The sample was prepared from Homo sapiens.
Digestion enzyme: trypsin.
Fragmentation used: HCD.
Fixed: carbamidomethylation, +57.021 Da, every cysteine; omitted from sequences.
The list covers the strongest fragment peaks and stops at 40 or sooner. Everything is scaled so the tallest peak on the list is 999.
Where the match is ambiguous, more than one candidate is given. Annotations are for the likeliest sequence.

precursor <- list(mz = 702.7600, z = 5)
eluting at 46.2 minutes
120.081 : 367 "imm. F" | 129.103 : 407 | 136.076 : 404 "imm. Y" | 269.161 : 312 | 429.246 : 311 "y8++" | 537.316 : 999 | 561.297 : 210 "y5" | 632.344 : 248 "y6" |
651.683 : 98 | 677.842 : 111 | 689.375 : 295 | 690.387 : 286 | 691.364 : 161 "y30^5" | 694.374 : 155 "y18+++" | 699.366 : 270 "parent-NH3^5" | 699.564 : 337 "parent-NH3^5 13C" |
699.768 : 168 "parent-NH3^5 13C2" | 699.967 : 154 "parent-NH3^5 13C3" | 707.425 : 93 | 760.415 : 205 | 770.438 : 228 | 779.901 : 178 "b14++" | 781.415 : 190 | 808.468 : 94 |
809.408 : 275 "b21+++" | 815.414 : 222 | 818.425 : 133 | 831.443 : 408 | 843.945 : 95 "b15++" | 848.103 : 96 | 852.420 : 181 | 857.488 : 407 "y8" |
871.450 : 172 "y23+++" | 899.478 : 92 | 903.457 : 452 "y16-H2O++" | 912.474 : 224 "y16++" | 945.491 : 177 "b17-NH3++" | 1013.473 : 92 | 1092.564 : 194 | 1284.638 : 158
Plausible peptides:
* GGQELRKEAEAFLEKYGYLNEQVPKAPTSTR (prob. 0.90)
Modified residues: none; Theoretical neutral mass: 3508.7950 Da; Precursor error: -8.9 ppm; Bonds covered: 9 of 30; Protein match: Matrix metalloproteinase-28 (MMP28, Q9H239); Organism: Homo sapiens; Residues the ladder does not order: G2-E8, A9-L13, Y16-E21, Q22-V23, P24-K25, P27-R31